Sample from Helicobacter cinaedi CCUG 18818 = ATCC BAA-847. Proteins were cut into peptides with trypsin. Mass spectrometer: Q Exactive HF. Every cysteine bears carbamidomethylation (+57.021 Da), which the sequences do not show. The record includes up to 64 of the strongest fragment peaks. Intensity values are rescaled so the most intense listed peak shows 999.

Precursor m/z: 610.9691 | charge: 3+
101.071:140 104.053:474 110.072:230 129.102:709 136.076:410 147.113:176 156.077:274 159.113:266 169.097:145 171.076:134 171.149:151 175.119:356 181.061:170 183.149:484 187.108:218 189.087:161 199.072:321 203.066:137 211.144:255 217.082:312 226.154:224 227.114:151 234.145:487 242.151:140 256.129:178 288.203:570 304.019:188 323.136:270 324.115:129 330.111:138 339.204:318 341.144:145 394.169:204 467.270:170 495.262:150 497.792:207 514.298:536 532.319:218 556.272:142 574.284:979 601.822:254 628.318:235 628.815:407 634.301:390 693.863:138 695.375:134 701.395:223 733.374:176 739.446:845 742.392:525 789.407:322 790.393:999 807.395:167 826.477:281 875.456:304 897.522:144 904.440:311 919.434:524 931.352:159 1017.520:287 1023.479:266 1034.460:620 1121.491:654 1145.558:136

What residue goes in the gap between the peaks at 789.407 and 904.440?
The residue mass of aspartate (D) is 115.027, which matches the gap of 115.033.

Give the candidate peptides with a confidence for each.
ESMPLQQLDSKPQDSK
Probability correct: 99%

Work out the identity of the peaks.
mz,ion
147.11,y_1+
234.15,y_2+
574.28,y_5+
789.41,y_7+
904.44,y_8+
1017.52,y_9+
693.86,y_12++
742.39,y_13++
495.26,y_13+++
217.08,b_2+
129.10,y_1-H2O+
556.27,y_5-H2O+
628.32,y_11-H2O++
628.82,y_11-NH3++
199.07,b_2-H2O+
330.11,b_3-H2O+
189.09,a_2+
339.20,int PLQ
341.14,int PQD
695.38,int PLQQLD
101.07,Imm-Q
104.05,Imm-M